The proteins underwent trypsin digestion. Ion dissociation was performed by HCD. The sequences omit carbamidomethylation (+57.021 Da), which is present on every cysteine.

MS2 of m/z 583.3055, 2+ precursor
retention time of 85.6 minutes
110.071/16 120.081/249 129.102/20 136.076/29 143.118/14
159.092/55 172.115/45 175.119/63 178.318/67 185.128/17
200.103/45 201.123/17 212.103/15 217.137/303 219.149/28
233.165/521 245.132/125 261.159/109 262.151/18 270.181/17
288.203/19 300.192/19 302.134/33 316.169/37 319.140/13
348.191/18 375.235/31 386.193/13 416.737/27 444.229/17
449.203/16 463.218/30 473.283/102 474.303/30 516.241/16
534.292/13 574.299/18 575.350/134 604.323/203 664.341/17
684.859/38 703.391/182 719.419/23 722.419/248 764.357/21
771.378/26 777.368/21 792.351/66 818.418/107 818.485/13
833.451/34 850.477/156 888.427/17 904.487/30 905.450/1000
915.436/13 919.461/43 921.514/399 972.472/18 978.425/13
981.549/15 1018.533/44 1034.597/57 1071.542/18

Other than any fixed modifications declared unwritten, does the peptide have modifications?
None to report.

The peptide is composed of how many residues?
Number of residues: 10.

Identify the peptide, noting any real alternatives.
FISDVMGQLR
ID confidence: 0.99

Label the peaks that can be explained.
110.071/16 [unassigned] 120.081/249 [immonium F] 129.102/20 [unassigned] 136.076/29 [unassigned] 143.118/14 [unassigned]
159.092/55 [unassigned] 172.115/45 [unassigned] 175.119/63 [y1] 178.318/67 [unassigned] 185.128/17 [unassigned]
200.103/45 [unassigned] 201.123/17 [internal IS] 212.103/15 [unassigned] 217.137/303 [unassigned] 219.149/28 [unassigned]
233.165/521 [a2] 245.132/125 [unassigned] 261.159/109 [b2] 262.151/18 [unassigned] 270.181/17 [unassigned]
288.203/19 [y2] 300.192/19 [unassigned] 302.134/33 [internal SDV] 316.169/37 [unassigned] 319.140/13 [unassigned]
348.191/18 [b3] 375.235/31 [unassigned] 386.193/13 [unassigned] 416.737/27 [unassigned] 444.229/17 [unassigned]
449.203/16 [unassigned] 463.218/30 [b4] 473.283/102 [y4] 474.303/30 [unassigned] 516.241/16 [unassigned]
534.292/13 [unassigned] 574.299/18 [precursor-H2O 2+] 575.350/134 [unassigned] 604.323/203 [y5] 664.341/17 [unassigned]
684.859/38 [unassigned] 703.391/182 [y6] 719.419/23 [unassigned] 722.419/248 [unassigned] 764.357/21 [unassigned]
771.378/26 [unassigned] 777.368/21 [unassigned] 792.351/66 [unassigned] 818.418/107 [y7] 818.485/13 [unassigned]
833.451/34 [unassigned] 850.477/156 [unassigned] 888.427/17 [y8-NH3] 904.487/30 [unassigned] 905.450/1000 [y8]
915.436/13 [unassigned] 919.461/43 [unassigned] 921.514/399 [unassigned] 972.472/18 [unassigned] 978.425/13 [unassigned]
981.549/15 [unassigned] 1018.533/44 [y9] 1034.597/57 [unassigned] 1071.542/18 [unassigned]
Likely co-fragmented peptide: MLAQFTVLSR/2 at m/z 583.33, with b2 245.13, y2 262.15, b3 316.17, y3 375.24, b4 444.23, y4 474.30, y5 575.35, y6 722.42, y7 850.48, y8 921.51, y9 1034.60